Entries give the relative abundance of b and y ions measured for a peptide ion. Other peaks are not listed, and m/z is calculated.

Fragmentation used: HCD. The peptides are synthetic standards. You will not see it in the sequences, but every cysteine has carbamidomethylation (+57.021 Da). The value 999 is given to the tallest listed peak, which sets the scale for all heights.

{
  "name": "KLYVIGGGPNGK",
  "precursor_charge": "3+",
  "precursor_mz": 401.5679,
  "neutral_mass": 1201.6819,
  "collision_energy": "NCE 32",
  "x": [147.113, 204.134, 208.119, 236.629, 242.186, 265.140, 318.177, 405.250, 415.230, 472.251, 504.318, 529.273, 586.294, 617.402, 699.378],
  "I": [90, 150, 180, 100, 70, 60, 130, 190, 350, 290, 869, 240, 999, 40, 50],
  "assignment": ["y1", "y2", "y4++", "y5++", "b2", "y6++", "y3", "b3", "y4", "y5", "b4", "y6", "y7", "b5", "y8"]
}

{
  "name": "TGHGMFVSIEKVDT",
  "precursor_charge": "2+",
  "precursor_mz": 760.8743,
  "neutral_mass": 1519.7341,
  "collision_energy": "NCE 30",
  "x": [120.066, 159.076, 235.092, 296.135, 334.161, 353.157, 365.671, 409.187, 462.256, 465.729, 484.197, 530.250, 591.298, 594.298, 631.266, 643.832, 681.840, 701.345, 704.383, 710.350, 730.334, 791.415, 817.366, 890.483, 930.450, 1037.551, 1059.493, 1168.592, 1187.588, 1225.613, 1286.656],
  "I": [80, 20, 130, 999, 60, 450, 20, 60, 529, 30, 609, 60, 310, 150, 509, 849, 539, 859, 120, 160, 789, 250, 360, 130, 240, 170, 829, 100, 130, 260, 20],
  "assignment": ["y1", "b2", "y2", "b3", "y3", "b4", "b7++", "b8++", "y4", "b9++", "b5", "b10++", "y5", "b11++", "b6", "b12++", "y12++", "b13++", "y6", "y13++", "b7", "y7", "b8", "y8", "b9", "y9", "b10", "y10", "b11", "y11", "b12"]
}

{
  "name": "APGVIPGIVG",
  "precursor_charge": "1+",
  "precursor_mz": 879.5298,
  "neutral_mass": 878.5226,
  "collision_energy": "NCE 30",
  "x": [169.097, 175.108, 226.119, 325.187, 438.271, 442.266, 535.324, 555.350, 592.345, 705.429, 804.498],
  "I": [40, 20, 70, 500, 529, 999, 20, 130, 140, 140, 80],
  "assignment": ["b2", "y2", "b3", "b4", "b5", "y5", "b6", "y6", "b7", "b8", "b9"]
}

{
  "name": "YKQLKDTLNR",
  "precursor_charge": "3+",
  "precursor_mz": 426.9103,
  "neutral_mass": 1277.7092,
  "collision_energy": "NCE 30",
  "x": [175.119, 252.150, 289.162, 292.166, 331.205, 373.711, 388.719, 402.246, 420.224, 430.253, 439.243, 494.283, 503.294, 533.308, 558.330, 618.321, 746.416, 859.500, 987.558],
  "I": [291, 36, 309, 236, 54, 218, 127, 418, 218, 164, 36, 381, 745, 73, 836, 999, 291, 164, 36],
  "assignment": ["y1", "y4++", "y2", "b2", "b5++", "y6++", "b6++", "y3", "b3", "y7++", "b7++", "y8++", "y4", "b4", "y9++", "y5", "y6", "y7", "y8"]
}

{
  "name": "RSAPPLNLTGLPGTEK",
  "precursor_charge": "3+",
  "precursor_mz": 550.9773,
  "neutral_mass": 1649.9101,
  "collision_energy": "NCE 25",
  "x": [147.113, 206.619, 255.145, 266.142, 276.155, 311.687, 315.178, 368.709, 401.719, 412.230, 425.251, 434.225, 458.261, 475.775, 504.285, 515.282, 531.277, 560.827, 622.367, 644.361, 701.383, 736.410, 802.430, 849.494, 915.515, 1007.563, 1029.557, 1120.647],
  "I": [10, 90, 260, 40, 10, 90, 210, 330, 70, 180, 350, 10, 60, 300, 40, 20, 639, 40, 480, 100, 999, 959, 899, 130, 170, 80, 120, 10],
  "assignment": ["y1", "b4++", "b5++", "y5++", "y2", "b6++", "b3", "b7++", "y8++", "b4", "b8++", "y4", "y9++", "b9++", "b10++", "y10++", "y5", "b11++", "b6", "y6", "y7", "b7", "y8", "b8", "y9", "b10", "y10", "b11"]
}

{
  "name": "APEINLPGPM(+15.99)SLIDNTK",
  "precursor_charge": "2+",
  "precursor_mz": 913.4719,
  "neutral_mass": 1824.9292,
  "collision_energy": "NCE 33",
  "x": [147.113, 169.097, 248.160, 298.140, 362.203, 411.224, 477.230, 517.763, 525.267, 590.314, 594.800, 638.351, 651.342, 703.398, 735.404, 790.430, 1034.519, 1091.540, 1188.593, 1301.677, 1415.720, 1528.804, 1657.847],
  "I": [30, 180, 50, 509, 90, 160, 150, 30, 360, 110, 240, 330, 40, 50, 10, 80, 70, 100, 999, 80, 90, 20, 10],
  "assignment": ["y1", "b2", "y2", "b3", "y3", "b4", "y4", "y9++", "b5", "y5", "y11++", "b6", "y12++", "y6", "b7", "y7", "y9", "y10", "y11", "y12", "y13", "y14", "y15"]
}

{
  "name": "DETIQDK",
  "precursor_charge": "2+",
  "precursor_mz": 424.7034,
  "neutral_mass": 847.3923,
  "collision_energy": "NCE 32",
  "x": [147.113, 245.077, 262.140, 346.124, 390.198, 503.282, 604.330, 733.373],
  "I": [999, 529, 559, 90, 529, 440, 889, 40],
  "assignment": ["y1", "b2", "y2", "b3", "y3", "y4", "y5", "y6"]
}

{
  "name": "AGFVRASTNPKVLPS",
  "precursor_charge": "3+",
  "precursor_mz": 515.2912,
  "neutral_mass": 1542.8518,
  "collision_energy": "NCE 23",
  "x": [129.066, 203.103, 276.134, 316.187, 320.705, 345.190, 377.727, 452.735, 531.304, 565.309, 585.336, 602.341, 614.844, 634.870, 640.403, 671.385, 689.373, 708.404, 736.915, 754.446, 790.421, 904.464],
  "I": [30, 519, 20, 20, 60, 10, 10, 40, 10, 20, 30, 10, 170, 80, 130, 999, 30, 90, 80, 20, 40, 80],
  "assignment": ["b2", "y2", "b3", "y3", "y6++", "b7++", "y7++", "b9++", "b5", "b11++", "y11++", "b6", "b12++", "y12++", "y6", "b13++", "b7", "y13++", "y14++", "y7", "b8", "b9"]
}

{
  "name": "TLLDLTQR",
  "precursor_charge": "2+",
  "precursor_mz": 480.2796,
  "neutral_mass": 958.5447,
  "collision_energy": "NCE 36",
  "x": [175.119, 215.139, 303.178, 404.225, 443.250, 517.309, 632.336, 745.420, 858.504],
  "I": [190, 400, 60, 150, 30, 749, 639, 999, 40],
  "assignment": ["y1", "b2", "y2", "y3", "b4", "y4", "y5", "y6", "y7"]
}

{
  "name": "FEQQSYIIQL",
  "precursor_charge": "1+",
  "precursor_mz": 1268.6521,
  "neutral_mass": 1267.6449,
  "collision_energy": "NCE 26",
  "x": [260.160, 405.177, 533.235, 620.267, 783.331, 896.415, 1009.499, 1137.557],
  "I": [120, 180, 220, 130, 569, 999, 509, 240],
  "assignment": ["y2", "b3", "b4", "b5", "b6", "b7", "b8", "b9"]
}

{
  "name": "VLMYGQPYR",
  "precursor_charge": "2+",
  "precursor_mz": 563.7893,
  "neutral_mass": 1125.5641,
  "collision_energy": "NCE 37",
  "x": [175.119, 213.160, 338.182, 344.200, 435.235, 563.294, 620.315, 783.378, 914.419, 1027.503],
  "I": [210, 679, 20, 30, 330, 70, 659, 889, 999, 140],
  "assignment": ["y1", "b2", "y2", "b3", "y3", "y4", "y5", "y6", "y7", "y8"]
}

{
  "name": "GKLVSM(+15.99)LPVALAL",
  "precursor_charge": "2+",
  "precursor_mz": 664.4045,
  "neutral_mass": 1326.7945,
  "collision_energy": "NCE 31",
  "x": [132.102, 186.124, 203.139, 299.208, 316.223, 373.217, 387.260, 398.276, 421.744, 471.278, 485.308, 506.797, 563.339, 583.381, 598.857, 632.344, 745.428, 842.480, 941.549, 1012.586, 1125.670, 1196.707],
  "I": [360, 130, 729, 30, 90, 20, 50, 130, 190, 150, 20, 539, 210, 100, 60, 80, 300, 40, 240, 999, 320, 80],
  "assignment": ["y1", "b2", "y2", "b3", "y3", "b7++", "y4", "b4", "b8++", "b9++", "b5", "b10++", "b11++", "y6", "b12++", "b6", "b7", "b8", "b9", "b10", "b11", "b12"]
}

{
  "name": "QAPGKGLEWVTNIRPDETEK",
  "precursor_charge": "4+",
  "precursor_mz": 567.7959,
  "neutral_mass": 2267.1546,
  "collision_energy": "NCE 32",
  "x": [147.113, 200.103, 276.155, 377.203, 437.717, 494.259, 496.588, 506.246, 539.294, 551.280, 584.311, 601.804, 639.002, 651.338, 658.009, 690.360, 714.039, 718.325, 744.378, 808.899, 865.441, 874.427, 893.952, 986.510, 987.511, 1101.553, 1202.601],
  "I": [418, 151, 46, 81, 35, 35, 35, 116, 35, 163, 35, 999, 93, 662, 151, 918, 81, 93, 546, 244, 35, 46, 244, 70, 58, 46, 70],
  "assignment": ["y1", "b2", "y2", "y3", "y7++", "y8++", "y12+++", "y4", "b6", "y9++", "b11++", "y10++", "y16+++", "y11++", "y17+++", "y18+++", "y19+++", "y6", "y12++", "y13++", "y14++", "y7", "y15++", "y17++", "y8", "y9", "y10"]
}

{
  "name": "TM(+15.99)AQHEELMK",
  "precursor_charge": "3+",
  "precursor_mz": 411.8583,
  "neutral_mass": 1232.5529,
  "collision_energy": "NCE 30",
  "x": [147.113, 249.090, 278.153, 320.127, 391.237, 393.694, 422.169, 493.242, 520.280, 566.760, 649.323, 786.381, 843.330, 914.440, 956.414],
  "I": [999, 260, 500, 60, 260, 679, 170, 889, 250, 519, 400, 799, 260, 40, 50],
  "assignment": ["y1", "b2", "y2", "b3", "y3", "y6++", "b7++", "y8++", "y4", "y9++", "y5", "y6", "b7", "y7", "b8"]
}